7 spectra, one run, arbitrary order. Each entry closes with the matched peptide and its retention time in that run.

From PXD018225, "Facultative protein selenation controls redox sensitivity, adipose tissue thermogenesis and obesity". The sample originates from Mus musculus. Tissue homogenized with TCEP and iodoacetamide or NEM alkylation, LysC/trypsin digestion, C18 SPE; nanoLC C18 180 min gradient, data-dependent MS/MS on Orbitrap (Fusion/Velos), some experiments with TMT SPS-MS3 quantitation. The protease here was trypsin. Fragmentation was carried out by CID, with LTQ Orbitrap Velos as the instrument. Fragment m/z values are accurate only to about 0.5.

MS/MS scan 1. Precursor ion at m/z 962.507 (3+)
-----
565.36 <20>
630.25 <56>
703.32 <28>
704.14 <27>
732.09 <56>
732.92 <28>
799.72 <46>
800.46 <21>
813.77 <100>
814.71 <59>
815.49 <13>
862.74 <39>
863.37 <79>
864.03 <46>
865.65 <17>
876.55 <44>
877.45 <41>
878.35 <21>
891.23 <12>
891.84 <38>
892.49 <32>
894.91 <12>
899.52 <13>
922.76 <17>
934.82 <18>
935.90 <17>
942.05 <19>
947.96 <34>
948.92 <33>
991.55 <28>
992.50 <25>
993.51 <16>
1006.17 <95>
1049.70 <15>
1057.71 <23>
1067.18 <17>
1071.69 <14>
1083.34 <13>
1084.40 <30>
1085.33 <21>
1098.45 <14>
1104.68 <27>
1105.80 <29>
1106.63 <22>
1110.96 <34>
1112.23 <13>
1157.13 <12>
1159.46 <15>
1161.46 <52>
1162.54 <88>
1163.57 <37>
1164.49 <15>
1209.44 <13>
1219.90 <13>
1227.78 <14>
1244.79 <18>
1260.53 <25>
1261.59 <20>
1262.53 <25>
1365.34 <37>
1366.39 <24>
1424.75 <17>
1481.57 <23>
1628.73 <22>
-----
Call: [+229.1629]-NEK[+229.1629]APMEFGYVGIDSILEQMR (0.99)
Interpreted peaks:
565.36	b6++
732.09	b9++ or y13-H2O++
813.77	b10++
863.37	b11++
876.55	y7
891.84	b12++
947.96	b13++
991.55	y8
1104.68	y9
1105.80	b16++
1161.46	y10
1162.54	b17++
1260.53	y11
1261.59	y11 isotope
Eluted at 119.3 min

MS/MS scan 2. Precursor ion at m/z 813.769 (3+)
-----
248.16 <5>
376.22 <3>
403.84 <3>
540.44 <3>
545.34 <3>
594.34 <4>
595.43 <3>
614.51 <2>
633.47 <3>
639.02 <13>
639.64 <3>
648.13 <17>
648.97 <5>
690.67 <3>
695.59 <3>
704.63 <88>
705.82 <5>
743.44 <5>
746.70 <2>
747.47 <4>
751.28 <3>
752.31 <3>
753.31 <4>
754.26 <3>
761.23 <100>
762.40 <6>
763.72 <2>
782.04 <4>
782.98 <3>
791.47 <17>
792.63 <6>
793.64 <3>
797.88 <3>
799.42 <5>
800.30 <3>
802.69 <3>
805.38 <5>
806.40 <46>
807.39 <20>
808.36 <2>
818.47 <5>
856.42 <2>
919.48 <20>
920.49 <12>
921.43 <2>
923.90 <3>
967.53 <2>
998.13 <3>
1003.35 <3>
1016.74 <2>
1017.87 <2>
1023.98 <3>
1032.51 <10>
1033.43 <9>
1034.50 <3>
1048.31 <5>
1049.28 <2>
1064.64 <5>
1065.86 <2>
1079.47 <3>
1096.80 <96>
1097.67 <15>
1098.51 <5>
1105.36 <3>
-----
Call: [+229.1629]-HC[+125.0477]ASPSAASQLILPDSMK[+229.1629] (0.99)
Interpreted peaks:
376.22	y1
594.34	y3
639.02	b10-H2O++
648.13	b10++
704.63	b11++
753.31	b4
761.23	b12++
806.40	y5
807.39	y5 isotope
919.48	y6
920.49	y6 isotope
1032.51	y7 or b17++
1079.47	b8
Eluted at 55.8 min

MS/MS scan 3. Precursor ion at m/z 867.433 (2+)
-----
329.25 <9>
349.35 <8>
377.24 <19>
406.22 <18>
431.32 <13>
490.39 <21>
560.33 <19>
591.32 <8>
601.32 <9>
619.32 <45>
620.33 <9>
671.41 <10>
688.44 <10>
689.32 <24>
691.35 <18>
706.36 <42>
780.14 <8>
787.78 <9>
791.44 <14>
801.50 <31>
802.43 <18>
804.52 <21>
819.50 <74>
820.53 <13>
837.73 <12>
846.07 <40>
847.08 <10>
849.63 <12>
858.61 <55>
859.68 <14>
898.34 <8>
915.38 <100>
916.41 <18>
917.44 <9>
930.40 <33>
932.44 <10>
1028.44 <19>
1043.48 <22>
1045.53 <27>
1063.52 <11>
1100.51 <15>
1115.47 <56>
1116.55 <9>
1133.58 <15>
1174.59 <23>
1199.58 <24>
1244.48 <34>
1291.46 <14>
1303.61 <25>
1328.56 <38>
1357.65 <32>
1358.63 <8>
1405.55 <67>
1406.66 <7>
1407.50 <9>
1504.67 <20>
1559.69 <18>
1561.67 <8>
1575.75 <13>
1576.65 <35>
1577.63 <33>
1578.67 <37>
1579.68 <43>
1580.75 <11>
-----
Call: [+229.1629]-VNC[+125.0477]MQLGVESSGR (0.99)
Interpreted peaks:
329.25	b1
406.22	y4
671.41	b3
691.35	y7
804.52	y8
858.61	p-H2O++
915.38	y9-NH3
916.41	y9-NH3 isotope
930.40	b5
932.44	y9
1043.48	b6
1045.53	y10-H2O
1063.52	y10
1100.51	b7
1199.58	b8
1291.46	y11
1328.56	b9
1405.55	y12
1406.66	y12 isotope
1559.69	b12
Eluted at 44.9 min

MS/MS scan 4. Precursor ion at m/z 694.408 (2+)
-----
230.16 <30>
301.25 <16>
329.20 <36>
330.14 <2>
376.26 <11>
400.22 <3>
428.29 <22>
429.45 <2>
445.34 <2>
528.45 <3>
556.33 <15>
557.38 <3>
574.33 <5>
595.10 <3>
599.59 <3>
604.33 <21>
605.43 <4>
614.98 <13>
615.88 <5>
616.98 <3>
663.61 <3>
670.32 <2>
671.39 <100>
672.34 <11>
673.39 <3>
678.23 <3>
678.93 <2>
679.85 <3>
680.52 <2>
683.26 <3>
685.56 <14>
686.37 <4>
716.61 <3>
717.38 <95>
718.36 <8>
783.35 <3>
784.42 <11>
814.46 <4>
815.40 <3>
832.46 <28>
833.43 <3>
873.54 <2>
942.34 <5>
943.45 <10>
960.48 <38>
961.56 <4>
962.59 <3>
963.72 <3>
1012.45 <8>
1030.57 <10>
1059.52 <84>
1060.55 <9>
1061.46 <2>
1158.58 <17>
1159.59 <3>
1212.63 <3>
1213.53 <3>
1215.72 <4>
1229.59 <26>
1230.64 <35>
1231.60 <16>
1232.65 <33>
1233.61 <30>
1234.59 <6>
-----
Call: [+229.1629]-VVQDLC[+125.0477]K[+229.1629] (0.99)
Interpreted peaks:
301.25	a1
329.20	b1
376.26	y1
400.22	a2
428.29	b2
429.45	b2 isotope
528.45	a3
556.33	b3
557.38	b3 isotope
604.33	y2
605.43	y2 isotope
671.39	b4
672.34	b4 isotope
685.56	p-H2O++
717.38	y3
718.36	y3 isotope
784.42	b5
814.46	y4-H2O
832.46	y4
833.43	y4 isotope
943.45	y5-NH3
960.48	y5
961.56	y5 isotope
1012.45	b6
1059.52	y6
1060.55	y6 isotope
Eluted at 45.5 min

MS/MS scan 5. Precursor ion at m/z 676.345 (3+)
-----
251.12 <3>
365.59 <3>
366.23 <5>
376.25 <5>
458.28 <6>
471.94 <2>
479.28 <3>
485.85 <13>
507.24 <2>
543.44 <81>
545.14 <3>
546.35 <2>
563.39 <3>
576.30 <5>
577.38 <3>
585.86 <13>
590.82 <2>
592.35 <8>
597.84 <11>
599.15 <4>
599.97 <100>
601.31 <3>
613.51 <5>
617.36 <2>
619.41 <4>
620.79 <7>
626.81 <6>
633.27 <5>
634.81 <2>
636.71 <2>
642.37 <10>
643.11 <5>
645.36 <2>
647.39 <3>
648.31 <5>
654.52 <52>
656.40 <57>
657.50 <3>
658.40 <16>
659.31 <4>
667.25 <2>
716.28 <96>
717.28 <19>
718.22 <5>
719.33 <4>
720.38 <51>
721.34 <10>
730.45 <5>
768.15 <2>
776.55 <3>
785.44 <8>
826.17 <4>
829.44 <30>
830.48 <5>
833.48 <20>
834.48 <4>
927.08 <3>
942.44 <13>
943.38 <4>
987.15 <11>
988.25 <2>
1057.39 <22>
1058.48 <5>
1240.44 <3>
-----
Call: [+229.1629]-IDFDLHDLIPSC[+125.0477]ER (0.99)
Interpreted peaks:
458.28	b2
471.94	y7++
485.85	b6++
543.44	b7++
597.84	y9++
599.97	b8++
601.31	y4-H2O
654.52	y10++
656.40	b9++
716.28	y5
717.28	y5 isotope
720.38	b4
721.34	b4 isotope
785.44	y12++
829.44	y6
830.48	y6 isotope
833.48	b5
834.48	b5 isotope
927.08	b13++
942.44	y7
943.38	y7 isotope
1057.39	y8
1058.48	y8 isotope
Eluted at 114.5 min

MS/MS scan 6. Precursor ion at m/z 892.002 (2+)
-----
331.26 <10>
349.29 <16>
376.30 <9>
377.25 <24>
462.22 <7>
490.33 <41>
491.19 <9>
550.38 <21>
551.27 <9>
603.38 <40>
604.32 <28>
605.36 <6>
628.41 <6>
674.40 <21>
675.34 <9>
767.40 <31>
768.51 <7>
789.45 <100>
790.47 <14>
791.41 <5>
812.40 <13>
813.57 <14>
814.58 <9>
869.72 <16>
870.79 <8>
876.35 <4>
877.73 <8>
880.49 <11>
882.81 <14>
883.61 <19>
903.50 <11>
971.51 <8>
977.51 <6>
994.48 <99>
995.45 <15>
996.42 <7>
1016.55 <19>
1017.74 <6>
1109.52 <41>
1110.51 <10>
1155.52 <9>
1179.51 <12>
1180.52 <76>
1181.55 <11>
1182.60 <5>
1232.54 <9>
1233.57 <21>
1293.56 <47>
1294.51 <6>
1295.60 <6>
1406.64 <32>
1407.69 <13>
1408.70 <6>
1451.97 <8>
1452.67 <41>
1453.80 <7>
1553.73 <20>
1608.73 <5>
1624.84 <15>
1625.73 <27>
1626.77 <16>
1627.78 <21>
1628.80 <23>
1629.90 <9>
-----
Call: [+229.1629]-FLLADNLYC[+125.0477]K[+229.1629] (0.99)
Interpreted peaks:
349.29	a1
376.30	y1
377.25	b1
462.22	a2
490.33	b2
491.19	b2 isotope
603.38	b3
604.32	y2
605.36	y2 isotope
674.40	b4
675.34	b4 isotope
767.40	y3
768.51	y3 isotope
789.45	b5
790.47	b5 isotope
880.49	y4
882.81	p-H2O++
903.50	b6
977.51	y5-NH3
994.48	y5
995.45	y5 isotope
1016.55	b7
1017.74	b7 isotope
1109.52	y6
1110.51	y6 isotope
1179.51	b8
1180.52	y7
1181.55	y7 isotope
1293.56	y8
1294.51	y8 isotope
1406.64	y9
1407.69	b9
1408.70	b9 isotope
Eluted at 100.4 min

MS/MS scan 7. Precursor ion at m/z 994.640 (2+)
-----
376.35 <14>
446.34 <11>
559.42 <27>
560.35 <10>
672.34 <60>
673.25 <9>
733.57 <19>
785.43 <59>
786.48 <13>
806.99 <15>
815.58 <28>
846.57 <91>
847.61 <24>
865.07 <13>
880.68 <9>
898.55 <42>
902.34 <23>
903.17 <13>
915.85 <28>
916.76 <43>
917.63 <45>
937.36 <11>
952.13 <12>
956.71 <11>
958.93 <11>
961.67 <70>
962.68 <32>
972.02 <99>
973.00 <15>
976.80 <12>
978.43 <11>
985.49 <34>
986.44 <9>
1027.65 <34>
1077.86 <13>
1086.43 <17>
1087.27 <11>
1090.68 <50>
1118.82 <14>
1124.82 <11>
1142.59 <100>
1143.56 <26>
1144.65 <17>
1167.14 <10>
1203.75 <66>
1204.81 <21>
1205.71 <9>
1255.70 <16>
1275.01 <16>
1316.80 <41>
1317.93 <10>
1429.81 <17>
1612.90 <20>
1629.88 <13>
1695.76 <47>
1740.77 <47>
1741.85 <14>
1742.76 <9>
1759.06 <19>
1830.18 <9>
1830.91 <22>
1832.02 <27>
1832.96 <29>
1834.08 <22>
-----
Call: [+229.1629]-ESLLLLEDIK[+229.1629]K[+229.1629] (0.99)
Interpreted peaks:
376.35	y1
446.34	b2
559.42	b3
560.35	b3 isotope
672.34	b4
673.25	b4 isotope
733.57	y2
785.43	b5
786.48	b5 isotope
815.58	y10++
846.57	y3
847.61	y3 isotope
898.55	b6
961.67	y4
962.68	y4 isotope
985.49	p-H2O++
1027.65	b7
1090.68	y5
1142.59	b8
1143.56	b8 isotope
1203.75	y6
1204.81	y6 isotope
1255.70	b9
1316.80	y7
1317.93	y7 isotope
1429.81	y8
1612.90	b10
Eluted at 80.6 min